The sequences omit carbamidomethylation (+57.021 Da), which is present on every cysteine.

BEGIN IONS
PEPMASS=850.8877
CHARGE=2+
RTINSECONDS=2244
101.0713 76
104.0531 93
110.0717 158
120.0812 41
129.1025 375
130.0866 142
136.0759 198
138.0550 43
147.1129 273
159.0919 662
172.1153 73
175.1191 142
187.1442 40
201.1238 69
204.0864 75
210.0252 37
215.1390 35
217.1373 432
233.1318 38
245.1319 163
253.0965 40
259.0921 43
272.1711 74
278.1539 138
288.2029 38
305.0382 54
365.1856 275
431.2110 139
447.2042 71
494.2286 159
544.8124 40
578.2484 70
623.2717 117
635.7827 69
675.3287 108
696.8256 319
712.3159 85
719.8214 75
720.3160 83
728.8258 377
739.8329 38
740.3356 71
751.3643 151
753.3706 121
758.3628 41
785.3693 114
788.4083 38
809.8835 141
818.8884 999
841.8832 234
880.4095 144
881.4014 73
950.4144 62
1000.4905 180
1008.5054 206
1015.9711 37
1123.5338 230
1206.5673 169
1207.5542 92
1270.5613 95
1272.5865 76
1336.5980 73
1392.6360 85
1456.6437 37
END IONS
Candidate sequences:
  MLWM[+15.9949]DKEKEESMK 99%
PTMs: oxidation on M4 | Monoisotopic mass: 1699.7620 Da | Error: -0.6 ppm | Share of listed intensity explained: 77% | Backbone bonds with an ion: 12 of 12 | Precursor neutral mass: 1699.761 Da
What each peak is: 104.0531: immonium M | 129.1025: y1-H2O+ | 130.0866: y1-NH3+ | 147.1129: y1+ | 159.0919: immonium W | 217.1373: a2+ | 245.1319: b2+ | 259.0921: int EE | 278.1539: y2+ | 365.1856: y3+ | 431.2110: b3+ | 447.2042: int LWM[+15.9949] | 494.2286: y4+ | 578.2484: b4+ | 623.2717: y5+ | 635.7827: y10++ | 696.8256: y11-CH4SO++ | 712.3159: b11++ | 719.8214: y11-H2O++ | 720.3160: y11-NH3++ | 728.8258: y11++ | 751.3643: y6+ | 753.3706: y12-CH4SO++ | 785.3693: y12++ | 818.8884: p-CH4SO++ | 841.8832: p-H2O++ | 880.4095: y7+ | 950.4144: b7+ | 1008.5054: y8+ | 1123.5338: y9+ | 1206.5673: y10-CH4SO+ | 1207.5542: b9+ | 1270.5613: y10+ | 1272.5865: b10-CH4SO+ | 1336.5980: b10+ | 1456.6437: y11+

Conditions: Species of origin: Homo sapiens. Conditions of this sample: material: kidney tissue; method: LC-MS/MS, Q Exactive HF. Digest: trypsin. Fragmentation used: HCD.